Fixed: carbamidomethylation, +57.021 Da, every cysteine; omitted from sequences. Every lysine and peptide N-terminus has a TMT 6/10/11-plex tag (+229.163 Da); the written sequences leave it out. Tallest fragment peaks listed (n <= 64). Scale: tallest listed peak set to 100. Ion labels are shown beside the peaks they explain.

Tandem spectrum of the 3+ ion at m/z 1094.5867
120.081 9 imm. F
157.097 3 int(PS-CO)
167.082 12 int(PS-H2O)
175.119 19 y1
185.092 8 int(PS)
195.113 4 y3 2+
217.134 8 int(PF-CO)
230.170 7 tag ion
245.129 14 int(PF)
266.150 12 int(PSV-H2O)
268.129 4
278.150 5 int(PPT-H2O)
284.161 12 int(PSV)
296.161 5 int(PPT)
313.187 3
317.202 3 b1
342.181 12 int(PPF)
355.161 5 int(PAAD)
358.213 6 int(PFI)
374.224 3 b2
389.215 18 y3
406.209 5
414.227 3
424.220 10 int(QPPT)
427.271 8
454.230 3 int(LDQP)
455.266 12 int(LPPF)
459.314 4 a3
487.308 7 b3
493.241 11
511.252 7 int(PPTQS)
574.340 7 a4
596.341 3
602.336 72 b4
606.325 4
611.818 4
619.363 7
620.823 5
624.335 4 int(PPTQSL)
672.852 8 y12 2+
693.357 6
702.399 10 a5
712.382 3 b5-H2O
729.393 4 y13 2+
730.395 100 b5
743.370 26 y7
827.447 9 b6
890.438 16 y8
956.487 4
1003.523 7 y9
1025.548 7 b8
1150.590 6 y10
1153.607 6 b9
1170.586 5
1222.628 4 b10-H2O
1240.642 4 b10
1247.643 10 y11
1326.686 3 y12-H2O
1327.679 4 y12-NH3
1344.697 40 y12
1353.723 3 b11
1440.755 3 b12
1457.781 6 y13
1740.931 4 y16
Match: SGLDQPPTQSLSTPSVLPPFIFPAADVDR
Reliability: 99%
PTMs: only the fixed ones; Molecular formula: C146[13C]4H234N35[15N]O46; Calculated monoisotopic mass: 3280.7182 Da; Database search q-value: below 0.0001; Neutral mass: 3280.738 Da; Order taken from the database: P7-T8, P14-V16, P23-D26, V27-D28

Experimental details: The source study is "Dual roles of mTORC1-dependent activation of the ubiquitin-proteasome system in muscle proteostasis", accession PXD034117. Source organism: Mus musculus. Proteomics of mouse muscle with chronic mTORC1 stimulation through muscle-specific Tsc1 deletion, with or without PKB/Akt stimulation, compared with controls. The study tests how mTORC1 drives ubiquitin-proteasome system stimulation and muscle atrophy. Protein cleavage by trypsin. Acquisition was done on Q Exactive HF.